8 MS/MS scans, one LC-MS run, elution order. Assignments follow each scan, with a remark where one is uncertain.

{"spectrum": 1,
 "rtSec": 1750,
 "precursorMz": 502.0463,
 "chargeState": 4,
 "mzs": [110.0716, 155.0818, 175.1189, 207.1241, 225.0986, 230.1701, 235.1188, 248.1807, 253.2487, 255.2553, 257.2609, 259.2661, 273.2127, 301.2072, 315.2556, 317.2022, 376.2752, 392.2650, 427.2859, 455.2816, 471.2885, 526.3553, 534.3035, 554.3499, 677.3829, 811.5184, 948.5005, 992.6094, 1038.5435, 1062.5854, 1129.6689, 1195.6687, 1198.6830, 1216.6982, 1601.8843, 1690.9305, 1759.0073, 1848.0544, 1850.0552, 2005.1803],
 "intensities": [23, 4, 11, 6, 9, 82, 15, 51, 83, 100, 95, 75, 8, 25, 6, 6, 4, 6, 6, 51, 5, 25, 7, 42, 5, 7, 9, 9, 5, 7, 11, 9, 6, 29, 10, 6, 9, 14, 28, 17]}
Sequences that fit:
  (+229.16)-APGVPHSHTK(+229.16)PYVR at M+1	confident
PTMs: a TMT 6/10/11-plex tag on the N-terminus and a TMT 6/10/11-plex tag on K10; Elemental formula: C86[13C]8H148N24[15N]2O22; Calculated mass: 2003.1471 Da; Bonds covered: 9 of 13
What each peak is: whole tag = 230.1701, b3 = 455.2816, b4 = 554.3499, y8 = 1216.6982, b1 = 301.2072, a4 = 526.3553, immonium H = 110.0716, y1 = 175.1189, y7 = 1129.6689, y6 = 992.6094, a1 = 273.2127, y4 = 534.3035, a3 = 427.2859, y8-H2O = 1198.6830, y9++ = 677.3829

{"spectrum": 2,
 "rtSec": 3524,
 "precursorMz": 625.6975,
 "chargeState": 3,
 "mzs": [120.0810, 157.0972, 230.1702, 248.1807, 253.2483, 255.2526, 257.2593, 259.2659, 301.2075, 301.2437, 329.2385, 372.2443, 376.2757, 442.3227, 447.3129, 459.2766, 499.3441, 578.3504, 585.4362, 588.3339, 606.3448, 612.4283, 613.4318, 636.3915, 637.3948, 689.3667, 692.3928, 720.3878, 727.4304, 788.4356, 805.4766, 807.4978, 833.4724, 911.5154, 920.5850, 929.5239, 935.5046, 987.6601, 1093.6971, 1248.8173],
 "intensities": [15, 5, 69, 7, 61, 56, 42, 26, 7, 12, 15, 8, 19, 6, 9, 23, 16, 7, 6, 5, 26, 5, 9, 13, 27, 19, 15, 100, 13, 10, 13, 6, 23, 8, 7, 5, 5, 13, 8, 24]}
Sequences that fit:
  (+229.16)-AASFNIIPSST(-18.01)GAAK(+229.16)	possible
  (+229.16)-AASFNIIPSS(-18.01)TGAAK(+229.16)	unlikely
  (+229.16)-AASFNIIPS(-18.01)STGAAK(+229.16)	unlikely
Too few site-determining ions to place the modification firmly.
What each peak is, assuming the first: b5 = 720.3878, whole tag = 230.1702, b4 = 606.3448, b3 = 459.2766, b6 = 833.4724, y1 = 376.2757, immonium F = 120.0810, a5 = 692.3928, a6 = 805.4766, y6-H2O = 727.4304, y2 = 447.3129, b2 = 372.2443, y8-H2O = 911.5154, b1 = 301.2075, y10++ = 578.3504, y8 = 929.5239, b4-H2O = 588.3339

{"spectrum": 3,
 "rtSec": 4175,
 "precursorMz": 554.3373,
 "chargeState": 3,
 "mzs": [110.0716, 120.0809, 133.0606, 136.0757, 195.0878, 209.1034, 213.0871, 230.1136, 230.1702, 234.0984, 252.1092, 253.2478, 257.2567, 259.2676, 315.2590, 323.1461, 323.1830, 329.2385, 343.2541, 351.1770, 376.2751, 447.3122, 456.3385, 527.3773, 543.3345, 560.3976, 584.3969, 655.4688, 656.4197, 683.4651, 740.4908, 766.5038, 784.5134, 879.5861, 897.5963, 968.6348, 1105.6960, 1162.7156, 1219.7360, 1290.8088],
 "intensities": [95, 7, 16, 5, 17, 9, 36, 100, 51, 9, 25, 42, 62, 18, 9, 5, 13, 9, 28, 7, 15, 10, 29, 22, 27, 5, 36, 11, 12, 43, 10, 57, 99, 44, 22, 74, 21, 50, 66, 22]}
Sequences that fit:
  (+229.16)-LLAGVTIAHGGVLPN	confident
PTMs: a TMT 6/10/11-plex tag on the N-terminus; Elemental formula: C73[13C]4H130N19[15N]O20; Calculated mass: 1659.9875 Da; Bonds covered: 13 of 14
What each peak is: y2 = 230.1136, b6 = 784.5134, immonium H = 110.0716, b8 = 968.6348, b11 = 1219.7360, b6-H2O = 766.5038, whole tag = 230.1702, b10 = 1162.7156, b7-H2O = 879.5861, b5 = 683.4651, b4 = 584.3969, y2-NH3 = 213.0871, b2 = 456.3385, b1 = 343.2541, int. HGG = 252.1092, b7 = 897.5963, b3 = 527.3773, b9 = 1105.6960, int. HG = 195.0878, y1 = 133.0606, a5 = 655.4688, a1 = 315.2590, int. AH = 209.1034, int. HGGV = 351.1770, int. AHGG = 323.1461

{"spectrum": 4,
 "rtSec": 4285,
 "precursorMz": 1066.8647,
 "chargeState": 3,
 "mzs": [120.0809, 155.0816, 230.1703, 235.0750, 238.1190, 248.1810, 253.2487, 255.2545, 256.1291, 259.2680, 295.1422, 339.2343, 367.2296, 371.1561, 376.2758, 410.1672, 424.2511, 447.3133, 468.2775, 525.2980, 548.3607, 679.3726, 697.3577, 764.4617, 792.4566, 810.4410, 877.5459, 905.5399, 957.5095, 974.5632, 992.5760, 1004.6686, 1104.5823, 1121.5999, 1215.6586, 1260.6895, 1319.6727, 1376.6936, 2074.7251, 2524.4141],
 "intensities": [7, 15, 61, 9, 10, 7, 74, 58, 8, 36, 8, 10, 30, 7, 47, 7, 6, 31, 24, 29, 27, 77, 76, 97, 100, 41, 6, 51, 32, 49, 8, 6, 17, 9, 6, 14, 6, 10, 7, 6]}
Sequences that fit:
  [+229.1629]-HTGPGILSM[+15.9949]ANAGPGTN[+0.9840]GSQFFIC[+45.9877]TAK[+229.1629]	likely
  [+229.1629]-HTGPGILSM[+15.9949]AN[+0.9840]AGPGTNGSQFFIC[+45.9877]TAK[+229.1629]	unlikely
What each peak is, assuming the first: b6 = 792.4566, a6 = 764.4617, b5 = 679.3726, y4 = 697.3577, whole tag = 230.1703, b7 = 905.5399, b8-H2O = 974.5632, y1 = 376.2758, y5 = 810.4410, y6 = 957.5095, y2 = 447.3133, b1 = 367.2296, b3 = 525.2980, y3 = 548.3607, b2 = 468.2775, y7 = 1104.5823, int. GP = 155.0816, b11-CH4SO = 1260.6895, y10 = 1376.6936, int. TGP-H2O = 238.1190, a1 = 339.2343, b9-H2O = 1121.5999, int. SM[+15.9949] = 235.0750, int. TGP = 256.1291, b8 = 992.5760, int. FF = 295.1422, immonium F = 120.0809, int. PGTN[+0.9840] = 371.1561, y9 = 1319.6727, a7 = 877.5459

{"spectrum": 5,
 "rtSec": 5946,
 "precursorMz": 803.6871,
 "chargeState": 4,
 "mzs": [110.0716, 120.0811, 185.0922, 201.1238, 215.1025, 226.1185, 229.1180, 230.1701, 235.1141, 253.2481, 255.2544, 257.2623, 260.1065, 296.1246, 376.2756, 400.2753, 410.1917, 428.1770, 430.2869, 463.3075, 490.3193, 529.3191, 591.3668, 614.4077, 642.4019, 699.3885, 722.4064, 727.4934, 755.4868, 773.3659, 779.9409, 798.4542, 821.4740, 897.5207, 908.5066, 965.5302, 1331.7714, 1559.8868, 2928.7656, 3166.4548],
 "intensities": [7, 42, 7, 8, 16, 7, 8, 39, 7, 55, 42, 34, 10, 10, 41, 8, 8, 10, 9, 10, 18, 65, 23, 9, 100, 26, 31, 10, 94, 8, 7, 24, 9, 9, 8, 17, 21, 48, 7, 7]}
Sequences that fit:
  (+229.16)-GLELIPSENFTSLSVMQAVGSVMTNK(+229.16) at M+1	probable
PTMs: a TMT 6/10/11-plex tag on the N-terminus and a TMT 6/10/11-plex tag on K26; Elemental formula: C135[13C]8H238N32[15N]2O44S2; Calculated mass: 3209.7082 Da; Bonds covered: 11 of 25
What each peak is: b4 = 642.4019, b5 = 755.4868, b3 = 529.3191, immonium F = 120.0811, y1 = 376.2756, whole tag = 230.1701, y4 = 722.4064, y3 = 591.3668, y2 = 490.3193, y7 = 965.5302, a5 = 727.4934, int. MQ = 260.1065, int. PSEN = 428.1770, a4 = 614.4077, y5 = 821.4740, y6 = 908.5066, b2 = 400.2753, int. SL = 201.1238, int. PS = 185.0922

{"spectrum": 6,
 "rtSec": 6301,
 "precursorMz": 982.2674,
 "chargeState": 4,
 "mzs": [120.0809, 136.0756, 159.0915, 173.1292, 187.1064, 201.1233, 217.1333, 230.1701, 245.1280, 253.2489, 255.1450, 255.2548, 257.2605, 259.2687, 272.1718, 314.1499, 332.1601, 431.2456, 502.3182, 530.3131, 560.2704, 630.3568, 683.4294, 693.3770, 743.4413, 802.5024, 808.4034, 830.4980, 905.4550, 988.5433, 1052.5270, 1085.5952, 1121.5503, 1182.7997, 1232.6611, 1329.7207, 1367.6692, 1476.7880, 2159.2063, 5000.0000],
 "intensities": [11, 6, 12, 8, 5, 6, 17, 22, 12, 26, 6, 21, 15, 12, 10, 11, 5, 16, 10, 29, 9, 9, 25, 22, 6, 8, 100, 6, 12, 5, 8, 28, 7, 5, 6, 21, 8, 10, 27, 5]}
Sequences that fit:
  (+229.16)-SNVYDPFSLDVWDPLK(+229.16)DFPFPSSALSASLPR	likely
What each peak is: b5 = 808.4034, b3 = 530.3131, y11 = 1085.5952, y18 = 2159.2063, int. DPLK(+229.16) = 683.4294, whole tag = 230.1701, b4 = 693.3770, y13 = 1329.7207, int. PF-CO = 217.1333, b2 = 431.2456, int. PF = 245.1280, immonium W = 159.0915, b6 = 905.4550, int. PFS-H2O = 314.1499, immonium F = 120.0809, y14 = 1476.7880, a3 = 502.3182, y2 = 272.1718, int. PFSLD = 560.2704, y6 = 630.3568, b7 = 1052.5270, b10 = 1367.6692, int. SL-CO = 173.1292, b8-H2O = 1121.5503, int. PLK(+229.16)DF = 830.4980, immonium Y = 136.0756, y7 = 743.4413, y12 = 1232.6611, int. SL = 201.1233, y2-NH3 = 255.1450, y10 = 988.5433, int. PFS = 332.1601

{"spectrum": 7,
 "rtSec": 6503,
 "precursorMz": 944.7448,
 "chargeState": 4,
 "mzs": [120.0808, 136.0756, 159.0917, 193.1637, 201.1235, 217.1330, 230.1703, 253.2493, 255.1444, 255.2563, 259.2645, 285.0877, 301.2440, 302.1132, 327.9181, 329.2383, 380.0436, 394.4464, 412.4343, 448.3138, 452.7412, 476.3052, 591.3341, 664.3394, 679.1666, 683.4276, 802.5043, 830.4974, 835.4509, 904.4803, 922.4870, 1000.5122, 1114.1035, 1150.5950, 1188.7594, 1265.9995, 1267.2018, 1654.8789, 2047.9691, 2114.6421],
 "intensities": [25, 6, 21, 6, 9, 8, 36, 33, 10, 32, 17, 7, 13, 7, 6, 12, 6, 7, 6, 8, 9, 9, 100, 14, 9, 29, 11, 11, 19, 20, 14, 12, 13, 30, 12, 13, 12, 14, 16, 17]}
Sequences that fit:
  (+229.16)-VFDPFSLDVWDPLK(+229.16)DFPFSNSSLSASFPR	probable
PTMs: a TMT 6/10/11-plex tag on the N-terminus and a TMT 6/10/11-plex tag on K14; Elemental formula: C173[13C]8H261N37[15N]2O49; Calculated mass: 3774.9339 Da; Bonds covered: 7 of 28
What each peak is: b3 = 591.3341, whole tag = 230.1703, b8 = 1150.5950, int. DPLK(+229.16) = 683.4276, immonium F = 120.0808, immonium W = 159.0917, b6-H2O = 904.4803, b5 = 835.4509, y6 = 664.3394, b6 = 922.4870, a1 = 301.2440, b1 = 329.2383, int. PLK(+229.16)DF = 830.4974, y2-NH3 = 255.1444, int. SL = 201.1235, b2 = 476.3052, a2 = 448.3138, int. WD = 302.1132

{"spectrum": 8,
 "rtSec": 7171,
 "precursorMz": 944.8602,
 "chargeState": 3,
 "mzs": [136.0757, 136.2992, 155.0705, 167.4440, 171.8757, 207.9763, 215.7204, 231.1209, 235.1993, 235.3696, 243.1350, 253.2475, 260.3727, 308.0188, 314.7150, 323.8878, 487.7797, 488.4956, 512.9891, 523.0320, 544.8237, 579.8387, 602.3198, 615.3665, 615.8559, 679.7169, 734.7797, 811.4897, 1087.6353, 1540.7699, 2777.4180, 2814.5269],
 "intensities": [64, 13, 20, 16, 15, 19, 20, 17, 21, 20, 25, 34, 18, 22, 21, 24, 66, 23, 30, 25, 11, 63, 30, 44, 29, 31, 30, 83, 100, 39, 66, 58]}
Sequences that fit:
  (+229.16)-VGTGAPVYLAAVLEYLAAEVLELAGN	possible
What each peak is: b9 = 1087.6353, b7 = 811.4897, immonium Y = 136.0757, b5 = 615.3665

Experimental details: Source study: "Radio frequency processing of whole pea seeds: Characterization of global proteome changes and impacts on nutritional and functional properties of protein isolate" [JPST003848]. Sample from Lathyrus oleraceus subsp. oleraceus. Proteins were subjected to digestion with trypsin. Instrument: Q Exactive.